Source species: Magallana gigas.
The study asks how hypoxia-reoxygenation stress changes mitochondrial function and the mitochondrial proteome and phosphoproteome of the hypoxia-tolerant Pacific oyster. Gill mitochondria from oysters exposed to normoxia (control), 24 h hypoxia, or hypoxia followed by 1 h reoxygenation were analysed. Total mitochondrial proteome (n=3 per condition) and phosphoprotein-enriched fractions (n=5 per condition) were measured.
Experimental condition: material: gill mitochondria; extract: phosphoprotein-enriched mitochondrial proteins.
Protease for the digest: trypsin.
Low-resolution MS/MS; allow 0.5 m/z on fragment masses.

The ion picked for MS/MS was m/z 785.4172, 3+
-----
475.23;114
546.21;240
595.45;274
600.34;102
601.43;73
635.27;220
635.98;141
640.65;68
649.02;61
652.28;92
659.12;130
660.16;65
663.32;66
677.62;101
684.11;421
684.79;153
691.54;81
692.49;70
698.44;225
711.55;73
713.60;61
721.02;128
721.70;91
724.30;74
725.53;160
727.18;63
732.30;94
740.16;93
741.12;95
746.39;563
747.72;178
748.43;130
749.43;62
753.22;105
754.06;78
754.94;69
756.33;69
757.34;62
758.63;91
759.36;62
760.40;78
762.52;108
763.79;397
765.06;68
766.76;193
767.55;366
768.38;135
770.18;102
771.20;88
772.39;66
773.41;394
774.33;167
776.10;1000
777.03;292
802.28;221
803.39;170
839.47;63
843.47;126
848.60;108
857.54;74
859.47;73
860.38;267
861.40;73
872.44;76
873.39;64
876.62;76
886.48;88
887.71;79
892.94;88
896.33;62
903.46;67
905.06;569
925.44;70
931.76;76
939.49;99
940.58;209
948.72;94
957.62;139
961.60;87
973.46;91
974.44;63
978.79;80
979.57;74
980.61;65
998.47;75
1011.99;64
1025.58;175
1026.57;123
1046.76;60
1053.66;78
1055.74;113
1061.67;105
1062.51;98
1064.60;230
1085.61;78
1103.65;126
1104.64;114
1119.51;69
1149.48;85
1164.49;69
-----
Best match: ILDVEVNKLQQDVSNIADQGR [firm]
Modified residues: none; Chemical formula: C99H168N30O36; Monoisotopic mass: 2353.2238 Da; Precursor error: +2.6 ppm; Matched intensity: 22%; Order taken from the database: D3-V4, V6-D12, D18-R21
Explained peaks: b16++ 905.06, y7 773.41, y8 860.38, y5 546.21, y19++ 1064.60, b12++ 698.44, b17++ 940.58, y7 13C 774.33, y17++ 957.62, y6 659.12, y4 475.23, b15++ 848.60, y16++ 892.94, y8 13C 861.40, y6 13C 660.16